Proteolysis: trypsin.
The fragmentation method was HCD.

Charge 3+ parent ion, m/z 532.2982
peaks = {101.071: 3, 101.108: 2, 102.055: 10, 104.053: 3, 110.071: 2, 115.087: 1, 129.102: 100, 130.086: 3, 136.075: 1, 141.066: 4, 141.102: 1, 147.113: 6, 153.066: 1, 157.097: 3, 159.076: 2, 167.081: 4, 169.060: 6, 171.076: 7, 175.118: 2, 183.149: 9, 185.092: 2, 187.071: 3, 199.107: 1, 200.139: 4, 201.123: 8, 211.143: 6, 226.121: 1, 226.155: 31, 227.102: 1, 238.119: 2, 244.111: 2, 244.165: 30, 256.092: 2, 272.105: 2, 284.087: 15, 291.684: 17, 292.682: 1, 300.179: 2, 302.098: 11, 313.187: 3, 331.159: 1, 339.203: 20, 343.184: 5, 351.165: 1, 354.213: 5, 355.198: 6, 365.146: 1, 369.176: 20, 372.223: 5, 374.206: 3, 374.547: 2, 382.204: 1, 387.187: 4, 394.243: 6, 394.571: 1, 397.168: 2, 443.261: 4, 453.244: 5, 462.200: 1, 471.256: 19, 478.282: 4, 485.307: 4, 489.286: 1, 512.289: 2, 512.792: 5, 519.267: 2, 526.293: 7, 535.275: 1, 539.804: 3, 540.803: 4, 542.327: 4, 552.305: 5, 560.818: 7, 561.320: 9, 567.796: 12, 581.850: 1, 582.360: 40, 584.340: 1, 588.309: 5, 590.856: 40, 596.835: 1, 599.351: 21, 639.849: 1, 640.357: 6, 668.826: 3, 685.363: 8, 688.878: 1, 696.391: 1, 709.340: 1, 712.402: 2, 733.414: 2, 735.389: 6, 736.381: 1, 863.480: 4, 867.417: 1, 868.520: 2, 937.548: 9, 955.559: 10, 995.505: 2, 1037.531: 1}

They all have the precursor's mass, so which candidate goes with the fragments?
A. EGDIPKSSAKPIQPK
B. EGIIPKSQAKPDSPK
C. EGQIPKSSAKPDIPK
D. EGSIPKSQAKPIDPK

EGDIPKSSAKPIQPK (A).

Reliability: 0.99
What each peak is: 147.113 is y1 +K; 244.165 is y2 +P; 372.223 is y3 +Q; 485.307 is y4 +I; 582.360 is y5 +P; 291.684 is y5(2+); 868.520 is y8 +SAK; 955.559 is y9 +S; 478.282 is y9(2+); 542.327 is y10(2+) +K; 590.856 is y11(2+) +P; 733.414 is y14(2+) +GDI; 489.286 is y14(3+); 187.071 is b2 +EG; 302.098 is b3 +D; 129.102 is y1-H2O; 130.086 is y1-NH3; 226.155 is y2-H2O; 354.213 is y3-H2O; 355.198 is y3-NH3; 937.548 is y9-H2O; 581.850 is y11-H2O(2+); 696.391 is y13-NH3(2+); 169.060 is b2-H2O; 284.087 is b3-H2O; 397.168 is b4-H2O; 867.417 is b9-H2O; 102.055 is a1; 159.076 is a2; 526.293 is parent-H2O(3+); 313.187 is internal-PKS; 339.203 is internal-PIQ; 374.206 is internal-KSSA; 471.256 is internal-PKSSA; 599.351 is internal-PKSSAK; 101.071 is immonium Q; 101.108 is immonium K